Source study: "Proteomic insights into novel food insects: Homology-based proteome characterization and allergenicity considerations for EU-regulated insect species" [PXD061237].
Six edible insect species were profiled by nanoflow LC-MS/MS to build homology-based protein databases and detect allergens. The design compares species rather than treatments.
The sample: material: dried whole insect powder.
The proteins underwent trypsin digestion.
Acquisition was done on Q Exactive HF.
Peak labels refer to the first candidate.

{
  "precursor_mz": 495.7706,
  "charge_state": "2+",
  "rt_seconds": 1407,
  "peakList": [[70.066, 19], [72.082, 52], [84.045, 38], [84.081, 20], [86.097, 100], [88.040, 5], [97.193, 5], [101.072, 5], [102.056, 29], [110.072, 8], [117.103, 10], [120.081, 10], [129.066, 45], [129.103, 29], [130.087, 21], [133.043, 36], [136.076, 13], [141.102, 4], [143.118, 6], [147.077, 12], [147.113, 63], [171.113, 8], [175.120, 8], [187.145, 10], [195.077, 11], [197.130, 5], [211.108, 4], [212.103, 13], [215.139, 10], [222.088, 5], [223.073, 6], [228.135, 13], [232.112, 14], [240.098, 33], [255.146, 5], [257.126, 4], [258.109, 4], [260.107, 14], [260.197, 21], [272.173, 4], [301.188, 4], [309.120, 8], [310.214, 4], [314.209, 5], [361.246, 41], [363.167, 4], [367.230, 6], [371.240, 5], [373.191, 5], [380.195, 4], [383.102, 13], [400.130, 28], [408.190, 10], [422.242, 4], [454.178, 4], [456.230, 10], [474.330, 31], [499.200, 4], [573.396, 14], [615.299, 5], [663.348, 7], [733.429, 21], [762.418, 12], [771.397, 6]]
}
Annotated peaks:
y1 +K	147.113
y2 +I	260.197
y3 +T	361.246
y4 +I	474.330
y5 +V	573.396
y6 +C(cam)	733.429
b2 +EQ	258.109
y1-H2O	129.103
y1-NH3	130.087
y7-H2O 2+	422.242
b2-H2O	240.098
b3-H2O	400.130
b4-H2O	499.200
a1	102.056
int. IT-CO	187.145
int. IT-H2O	197.130
int. IT	215.139
int. C(cam)V-CO	232.112
int. C(cam)V	260.107
int. VIT	314.209
int. C(cam)VI	373.191
imm V	72.082
imm E-H2O	84.045
imm K-NH3	84.081
imm L/I	86.097
imm Q	101.072
imm C(cam)	133.043
Possible peptides:
- EQC(cam)VITIK (99%)
Precursor error: +5.1 ppm
Protein match: Fatty acid-binding protein, muscle (P41509)
Location: 114-121
Measured neutral mass: 989.527 Da